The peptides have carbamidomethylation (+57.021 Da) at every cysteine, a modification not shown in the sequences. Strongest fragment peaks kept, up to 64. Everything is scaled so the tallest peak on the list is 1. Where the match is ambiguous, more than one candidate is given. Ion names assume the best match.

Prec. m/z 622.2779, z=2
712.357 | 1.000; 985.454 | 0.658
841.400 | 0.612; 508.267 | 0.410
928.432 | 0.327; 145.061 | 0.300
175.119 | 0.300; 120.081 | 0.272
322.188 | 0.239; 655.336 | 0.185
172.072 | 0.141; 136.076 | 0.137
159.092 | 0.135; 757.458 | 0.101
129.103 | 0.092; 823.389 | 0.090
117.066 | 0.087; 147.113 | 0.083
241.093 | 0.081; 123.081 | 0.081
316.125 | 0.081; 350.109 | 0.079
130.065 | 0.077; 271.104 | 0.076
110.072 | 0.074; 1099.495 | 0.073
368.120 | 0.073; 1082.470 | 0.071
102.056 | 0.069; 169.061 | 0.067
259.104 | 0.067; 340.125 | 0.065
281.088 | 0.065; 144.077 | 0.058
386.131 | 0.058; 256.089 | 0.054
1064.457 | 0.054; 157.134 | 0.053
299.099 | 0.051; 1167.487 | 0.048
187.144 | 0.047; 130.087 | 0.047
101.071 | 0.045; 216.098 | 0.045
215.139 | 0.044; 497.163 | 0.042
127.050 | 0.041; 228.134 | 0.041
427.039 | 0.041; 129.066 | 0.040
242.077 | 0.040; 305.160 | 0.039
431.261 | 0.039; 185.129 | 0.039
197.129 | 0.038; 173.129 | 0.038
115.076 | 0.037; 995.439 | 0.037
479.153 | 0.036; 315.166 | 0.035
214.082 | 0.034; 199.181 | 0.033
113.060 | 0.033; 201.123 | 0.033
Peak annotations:
- y1 +R, 175.119
- y2 +F, 322.188
- y3 +W, 508.267
- y4 +F, 655.336
- y5 +G, 712.357
- y6 +E, 841.400
- y7 +S, 928.432
- y8 +G, 985.454
- y9 +N, 1099.495
- b2 +SG, 145.061
- b3 +N, 259.104
- b4 +G, 316.125
- y2-NH3, 305.160
- y6-H2O, 823.389
- y9-NH3, 1082.470
- b2-H2O, 127.050
- b3-H2O, 241.093
- b3-NH3, 242.077
- b4-NH3, 299.099
- b5-NH3, 386.131
- a2, 117.066
- GN-CO internal, 144.077
- GN internal, 172.072
- E immonium, 102.056
- F immonium, 120.081
- W immonium, 159.092
Best hit: SGNGSEGFWFR - 99%
PTMs: none
Precursor mass error: -0.4 ppm
Bonds covered: 9 of 10
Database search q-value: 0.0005
Precursor neutral mass: 1242.541 Da
Stretches of unproven order: S1-G2

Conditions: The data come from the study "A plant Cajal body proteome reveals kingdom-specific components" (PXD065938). The material is from Nicotiana benthamiana. Experimental condition: material: leaf; extract: streptavidin-enriched biotinylated proteins; treatment: biotin labelling; method: Q Exactive HF, top7; pooled peak list. Digestion: trypsin. Fragment peaks have been charge-reduced to 1+ wherever their charge could be determined.